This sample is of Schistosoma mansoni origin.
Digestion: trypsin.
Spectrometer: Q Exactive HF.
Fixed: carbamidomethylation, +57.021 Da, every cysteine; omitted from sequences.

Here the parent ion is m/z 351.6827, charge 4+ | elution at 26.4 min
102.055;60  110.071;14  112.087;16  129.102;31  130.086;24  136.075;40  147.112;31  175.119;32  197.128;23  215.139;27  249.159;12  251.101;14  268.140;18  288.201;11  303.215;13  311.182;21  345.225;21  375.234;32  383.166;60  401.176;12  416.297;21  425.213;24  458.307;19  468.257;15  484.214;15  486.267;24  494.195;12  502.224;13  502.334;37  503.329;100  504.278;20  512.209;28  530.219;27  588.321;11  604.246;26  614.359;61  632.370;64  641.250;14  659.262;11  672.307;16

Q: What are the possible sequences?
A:
1. ERDEELESLRK (confident)

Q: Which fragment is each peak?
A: 102.055: a1; 112.087: imm R-NH3; 129.102: y1-H2O; 130.086: y1-NH3; 147.112: y1; 249.159: y6+++; 268.140: b2-H2O; 303.215: y2; 383.166: b3-H2O; 401.176: b3; 416.297: y3; 486.267: internal ESLR; 502.224: a4; 503.329: y4; 512.209: b4-H2O; 530.219: b4; 614.359: y5-H2O; 632.370: y5; 641.250: b5-H2O; 659.262: b5

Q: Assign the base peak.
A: The peak at m/z 503.329 is y4: the last 4 residues (SLRK), charge 1+.